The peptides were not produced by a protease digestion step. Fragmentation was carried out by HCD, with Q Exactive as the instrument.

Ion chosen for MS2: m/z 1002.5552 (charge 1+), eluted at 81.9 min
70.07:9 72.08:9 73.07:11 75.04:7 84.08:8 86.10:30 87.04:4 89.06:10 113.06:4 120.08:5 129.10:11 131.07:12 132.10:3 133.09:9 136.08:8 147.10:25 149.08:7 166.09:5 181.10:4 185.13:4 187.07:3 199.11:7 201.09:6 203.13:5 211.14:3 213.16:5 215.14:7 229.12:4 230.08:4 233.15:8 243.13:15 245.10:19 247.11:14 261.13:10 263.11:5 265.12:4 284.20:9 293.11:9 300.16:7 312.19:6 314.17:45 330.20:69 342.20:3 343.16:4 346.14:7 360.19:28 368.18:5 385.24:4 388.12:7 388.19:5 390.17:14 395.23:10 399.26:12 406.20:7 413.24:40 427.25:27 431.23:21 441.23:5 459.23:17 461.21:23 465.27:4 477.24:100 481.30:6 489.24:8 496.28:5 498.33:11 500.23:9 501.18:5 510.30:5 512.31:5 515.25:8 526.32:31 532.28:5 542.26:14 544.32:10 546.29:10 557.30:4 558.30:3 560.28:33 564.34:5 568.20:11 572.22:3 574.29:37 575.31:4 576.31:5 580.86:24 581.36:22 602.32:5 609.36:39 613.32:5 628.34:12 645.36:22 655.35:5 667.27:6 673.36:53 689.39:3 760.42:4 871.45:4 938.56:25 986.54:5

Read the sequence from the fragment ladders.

A precursor at m/z 1002.5552 with charge 1+ means a neutral mass of 1001.548 Da.

y ions read from the C-terminal end; the starting point is water plus a proton (19.018):
y1 132.10: +113.08 = L/I
y2 233.15: +101.05 = T
y3 330.20: +97.05 = P
y4 477.24: +147.04 = M(+15.99)
y5 576.31: +99.07 = V
y6 689.39: +113.08 = L/I
y7 760.42: +71.03 = A
The whole peptide (MH+) lies 242.14 above the last y ion, matching a mass that would fit E + L/I, or K + N

Start at 1.007 (a proton) and follow the b series from the N-terminus:
b2 243.13: +242.12 = a mass that would fit E + L/I, or K + N
b3 314.17: +71.04 = A
b4 427.25: +113.08 = L/I
b5 526.32: +99.07 = V
b6 673.36: +147.04 = M(+15.99)
b8 871.45: +198.09 = a mass that would fit P + T
From the final b ion to the whole peptide (MH+ minus water): 113.09 = L/I

Sequence with mass gaps: [242.12]ALVM(ox)PTL. L is written for L/I.

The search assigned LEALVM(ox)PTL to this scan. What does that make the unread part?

The gap of 242.12 is LE, calculated 242.127.
Its calculated mass is 1001.547 Da, and the precursor gives 1001.548.

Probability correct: 0.99
Fragment annotation:
y1: 132.10
y2: 233.15
y3: 330.20
y4: 477.24
y5: 576.31
y6: 689.39
y7: 760.42
b2: 243.13
b3: 314.17
b4: 427.25
b5: 526.32
b6: 673.36
b8: 871.45
y3-18: 312.19
y4-64: 413.24
y4-18: 459.23
y5-18: 558.30
b6-64: 609.36
b6-18: 655.35
a2: 215.14
a4: 399.26
a5: 498.33
a6: 645.36
p-64: 938.56
int. ALV: 284.20
int. M(ox)PT: 346.14
int. LVM(ox): 360.19
int. ALVM(ox): 431.23
imm. P: 70.07
imm. V: 72.08
imm. L/I: 86.10